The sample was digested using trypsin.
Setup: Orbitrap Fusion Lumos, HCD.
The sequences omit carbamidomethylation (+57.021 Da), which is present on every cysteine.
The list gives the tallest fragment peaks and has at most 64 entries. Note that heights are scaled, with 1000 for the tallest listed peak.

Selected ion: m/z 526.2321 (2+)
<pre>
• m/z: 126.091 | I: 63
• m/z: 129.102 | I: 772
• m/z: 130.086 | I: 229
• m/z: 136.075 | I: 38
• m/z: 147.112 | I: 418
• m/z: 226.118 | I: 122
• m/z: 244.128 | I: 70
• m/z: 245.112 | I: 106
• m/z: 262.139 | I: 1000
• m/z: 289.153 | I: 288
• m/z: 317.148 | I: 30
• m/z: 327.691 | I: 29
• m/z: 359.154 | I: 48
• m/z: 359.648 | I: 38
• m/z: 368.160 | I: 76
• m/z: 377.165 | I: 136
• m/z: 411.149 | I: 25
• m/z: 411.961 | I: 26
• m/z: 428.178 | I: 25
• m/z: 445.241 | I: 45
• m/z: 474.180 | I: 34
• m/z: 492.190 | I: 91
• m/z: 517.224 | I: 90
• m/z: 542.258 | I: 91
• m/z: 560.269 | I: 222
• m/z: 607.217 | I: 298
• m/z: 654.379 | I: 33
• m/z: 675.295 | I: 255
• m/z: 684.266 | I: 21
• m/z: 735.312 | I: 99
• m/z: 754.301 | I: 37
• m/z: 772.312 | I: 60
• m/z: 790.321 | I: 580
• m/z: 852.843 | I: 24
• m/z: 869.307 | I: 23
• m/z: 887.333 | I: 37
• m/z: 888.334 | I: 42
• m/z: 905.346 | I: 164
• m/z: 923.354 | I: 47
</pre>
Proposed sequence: FSEPDVDDK
Assignment confidence: moderate, 80%
Could also be: none found
Precursor neutral mass: 1050.450 Da
Peak identities:
<pre>
• m/z: 126.091 | I: 63 unassigned
• m/z: 129.102 | I: 772 y1-H2O
• m/z: 130.086 | I: 229 y1-NH3
• m/z: 136.075 | I: 38 unassigned
• m/z: 147.112 | I: 418 y1
• m/z: 226.118 | I: 122 unassigned
• m/z: 244.128 | I: 70 y2-H2O
• m/z: 245.112 | I: 106 y2-NH3
• m/z: 262.139 | I: 1000 y2
• m/z: 289.153 | I: 288 unassigned
• m/z: 317.148 | I: 30 unassigned
• m/z: 327.691 | I: 29 unassigned
• m/z: 359.154 | I: 48 y3-H2O
• m/z: 359.648 | I: 38 unassigned
• m/z: 368.160 | I: 76 unassigned
• m/z: 377.165 | I: 136 y3
• m/z: 411.149 | I: 25 unassigned
• m/z: 411.961 | I: 26 unassigned
• m/z: 428.178 | I: 25 unassigned
• m/z: 445.241 | I: 45 unassigned
• m/z: 474.180 | I: 34 unassigned
• m/z: 492.190 | I: 91 unassigned
• m/z: 517.224 | I: 90 p-H2O++
• m/z: 542.258 | I: 91 unassigned
• m/z: 560.269 | I: 222 unassigned
• m/z: 607.217 | I: 298 unassigned
• m/z: 654.379 | I: 33 unassigned
• m/z: 675.295 | I: 255 b6
• m/z: 684.266 | I: 21 unassigned
• m/z: 735.312 | I: 99 unassigned
• m/z: 754.301 | I: 37 unassigned
• m/z: 772.312 | I: 60 b7-H2O
• m/z: 790.321 | I: 580 b7
• m/z: 852.843 | I: 24 unassigned
• m/z: 869.307 | I: 23 unassigned
• m/z: 887.333 | I: 37 b8-H2O
• m/z: 888.334 | I: 42 unassigned
• m/z: 905.346 | I: 164 b8
• m/z: 923.354 | I: 47 unassigned
</pre>